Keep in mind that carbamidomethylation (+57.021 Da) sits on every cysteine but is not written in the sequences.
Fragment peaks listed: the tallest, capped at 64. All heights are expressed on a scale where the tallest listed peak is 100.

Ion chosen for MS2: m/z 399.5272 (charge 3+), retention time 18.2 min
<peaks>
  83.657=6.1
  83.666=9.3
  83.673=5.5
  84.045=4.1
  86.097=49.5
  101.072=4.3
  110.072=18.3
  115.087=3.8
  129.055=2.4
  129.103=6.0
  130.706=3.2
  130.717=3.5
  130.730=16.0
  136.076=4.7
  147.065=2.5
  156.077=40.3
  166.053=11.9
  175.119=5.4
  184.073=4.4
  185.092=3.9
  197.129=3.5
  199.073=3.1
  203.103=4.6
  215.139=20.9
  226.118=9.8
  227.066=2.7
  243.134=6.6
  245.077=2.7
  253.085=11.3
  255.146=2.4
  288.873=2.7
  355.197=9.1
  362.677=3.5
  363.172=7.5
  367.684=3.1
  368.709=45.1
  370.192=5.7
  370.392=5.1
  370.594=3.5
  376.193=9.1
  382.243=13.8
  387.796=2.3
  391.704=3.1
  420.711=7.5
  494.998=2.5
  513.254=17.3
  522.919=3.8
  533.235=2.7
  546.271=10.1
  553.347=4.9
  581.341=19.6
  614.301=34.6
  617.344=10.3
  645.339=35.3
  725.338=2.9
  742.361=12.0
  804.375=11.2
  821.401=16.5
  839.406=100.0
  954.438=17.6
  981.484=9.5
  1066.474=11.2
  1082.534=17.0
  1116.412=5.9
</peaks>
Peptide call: LEDPQTHSNR [firm]
Elemental formula: C48H77N17O19
Calculated mass: 1195.5582 Da
Bond coverage: 7 of 9
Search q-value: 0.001
Protein match: Heat shock protein HSP 90-beta (HSP90AB1, P08238)
Neutral mass: 1195.560 Da
Peak annotations: {"immonium E-H2O": 84.045, "immonium L/I": 86.097, "immonium Q": 101.072, "immonium H": 110.072, "y1": 175.119, "a2": 215.139, "int. PQ": 226.118, "int. ED-H2O": 227.066, "b2": 243.134, "int. ED": 245.077, "y6-H2O++": 362.677, "y6-NH3++": 363.172, "y3": 376.193, "y4": 513.254, "y9-H2O++": 533.235, "y5": 614.301, "y6-NH3": 725.338, "y6": 742.361, "y7-H2O": 821.401, "y7": 839.406, "y8": 954.438}

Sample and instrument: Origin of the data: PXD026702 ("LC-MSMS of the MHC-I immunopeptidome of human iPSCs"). Species of origin: Homo sapiens. The sample: strain: Fibro-iPSC; material: cells; treatment: untreated; extract: MHC class I immunoprecipitation (W6/32). These peptides were analyzed without prior protease digestion. Instrument for these spectra: Q Exactive HF.